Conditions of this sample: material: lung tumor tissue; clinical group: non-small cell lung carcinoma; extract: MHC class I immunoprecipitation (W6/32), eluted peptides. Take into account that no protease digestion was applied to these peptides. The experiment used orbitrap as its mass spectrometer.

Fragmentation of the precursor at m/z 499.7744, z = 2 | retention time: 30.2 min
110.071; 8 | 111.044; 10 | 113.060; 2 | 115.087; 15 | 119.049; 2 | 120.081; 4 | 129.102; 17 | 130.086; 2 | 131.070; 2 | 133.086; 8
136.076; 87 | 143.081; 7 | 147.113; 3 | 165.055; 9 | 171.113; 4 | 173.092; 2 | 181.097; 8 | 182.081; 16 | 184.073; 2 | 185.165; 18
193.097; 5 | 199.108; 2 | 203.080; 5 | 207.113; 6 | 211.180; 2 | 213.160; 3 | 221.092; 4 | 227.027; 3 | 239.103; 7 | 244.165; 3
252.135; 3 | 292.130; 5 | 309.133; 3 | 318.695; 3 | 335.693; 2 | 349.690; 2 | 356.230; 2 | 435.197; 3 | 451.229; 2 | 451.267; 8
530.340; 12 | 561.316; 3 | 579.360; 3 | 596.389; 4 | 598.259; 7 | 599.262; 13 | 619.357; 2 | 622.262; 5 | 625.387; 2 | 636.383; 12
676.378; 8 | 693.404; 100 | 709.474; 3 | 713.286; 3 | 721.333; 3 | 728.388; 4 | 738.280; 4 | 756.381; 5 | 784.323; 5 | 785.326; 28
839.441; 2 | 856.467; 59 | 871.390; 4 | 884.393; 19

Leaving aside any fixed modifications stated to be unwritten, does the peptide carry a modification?
No, none to report.

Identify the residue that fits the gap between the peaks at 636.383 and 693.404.
The spacing of 57.021 matches glycine (G), whose residue mass is 57.021.

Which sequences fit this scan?
AAYGGKLRY (confidence 99%)

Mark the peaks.
a2 (115.087), Imm-Y (136.076), b2 (143.081), y1 (182.081), internal-YG-CO (193.097), internal-YG (221.092), internal-AYG (292.130), y5(2+) (318.695), internal-GGKL (356.230), y3 (451.267), y4 (579.360), y5-NH3 (619.357), y5 (636.383), y6-NH3 (676.378), y6 (693.404), y7-NH3 (839.441), y7 (856.467)